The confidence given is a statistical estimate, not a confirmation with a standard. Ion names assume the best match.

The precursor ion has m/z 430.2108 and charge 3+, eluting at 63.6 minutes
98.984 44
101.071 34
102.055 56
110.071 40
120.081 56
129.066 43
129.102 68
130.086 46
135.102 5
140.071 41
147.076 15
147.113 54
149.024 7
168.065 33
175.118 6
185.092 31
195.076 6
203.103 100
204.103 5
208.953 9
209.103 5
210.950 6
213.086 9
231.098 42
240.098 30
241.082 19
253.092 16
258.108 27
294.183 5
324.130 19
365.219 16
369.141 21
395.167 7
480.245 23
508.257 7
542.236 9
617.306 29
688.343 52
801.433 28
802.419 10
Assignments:
147.113,y1+
294.183,y2+
365.219,y3+
480.245,y4+
617.306,y5+
688.343,y6+
801.433,y7+
231.098,b2+
129.102,y1-H2O+
130.086,y1-NH3+
213.086,b2-H2O+
203.103,a2+
209.103,internal AH
240.098,internal EQ-H2O
253.092,internal HD
258.108,internal EQ
324.130,internal AHD
395.167,internal AHDA
101.071,imm. Q
102.055,imm. E
110.071,imm. H
120.081,imm. F
Best hit: TEEQIAHDAFK
ID confidence: 0.99
Modified residues: none; Elemental formula: C56H85N15O20; Calculated monoisotopic mass: 1287.6095 Da; Error: +0.8 ppm; Intensity explained: 71%; Bond coverage: 8 of 10; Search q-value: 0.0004; Observed mass: 1287.611 Da; Residues the ladder does not order: T1-E2, E3-Q4

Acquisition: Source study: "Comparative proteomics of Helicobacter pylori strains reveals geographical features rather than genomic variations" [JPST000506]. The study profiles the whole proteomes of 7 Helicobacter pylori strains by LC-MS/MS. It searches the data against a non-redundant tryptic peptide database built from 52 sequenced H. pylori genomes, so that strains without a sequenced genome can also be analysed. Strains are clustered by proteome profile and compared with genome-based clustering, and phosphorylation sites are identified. Experimental condition: organism: Helicobacter pylori. Protease: trypsin.